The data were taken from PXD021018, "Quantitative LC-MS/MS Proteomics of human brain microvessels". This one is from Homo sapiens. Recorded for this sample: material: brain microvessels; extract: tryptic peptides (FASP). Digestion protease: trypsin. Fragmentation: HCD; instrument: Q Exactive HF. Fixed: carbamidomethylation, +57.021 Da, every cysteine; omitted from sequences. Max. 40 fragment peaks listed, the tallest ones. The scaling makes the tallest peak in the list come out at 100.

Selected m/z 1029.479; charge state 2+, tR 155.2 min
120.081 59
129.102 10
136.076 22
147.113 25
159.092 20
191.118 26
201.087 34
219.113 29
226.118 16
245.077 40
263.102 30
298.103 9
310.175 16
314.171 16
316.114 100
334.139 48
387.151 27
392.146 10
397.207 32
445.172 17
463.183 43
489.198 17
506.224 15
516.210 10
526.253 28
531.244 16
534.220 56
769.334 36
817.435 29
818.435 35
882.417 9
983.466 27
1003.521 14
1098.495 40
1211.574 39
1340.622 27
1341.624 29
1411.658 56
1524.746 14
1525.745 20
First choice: AFDEAIAELDTLNEESYK
P(correct): 99%
Alternatives: -
Formula: C90H136N20O35
Share of listed intensity explained: 85%
Backbone bonds with an ion: 15 of 17
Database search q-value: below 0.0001
Taxon: Homo sapiens
Neutral mass: 2056.943 Da
Termini: one end was not made by the enzyme
Peak annotations: imm. F (120.081) | y_1-H2O (129.102) | imm. Y (136.076) | y_1 (147.113) | a_2 (191.118) | EA internal (201.087) | b_2 (219.113) | DE internal (245.077) | FD internal (263.102) | DEA-H2O internal (298.103) | y_2 (310.175) | EAI internal (314.171) | DEA internal (316.114) | b_3 (334.139) | FDE internal (392.146) | y_3 (397.207) | b_4-H2O (445.172) | b_4 (463.183) | a_5 (506.224) | b_5-H2O (516.210) | y_4 (526.253) | b_5 (534.220) | y_6 (769.334) | y_7 (882.417) | y_8 (983.466) | y_9 (1098.495) | y_10 (1211.574) | y_11 (1340.622) | y_11 isotope (1341.624) | y_12 (1411.658) | y_13 (1524.746) | y_13 isotope (1525.745)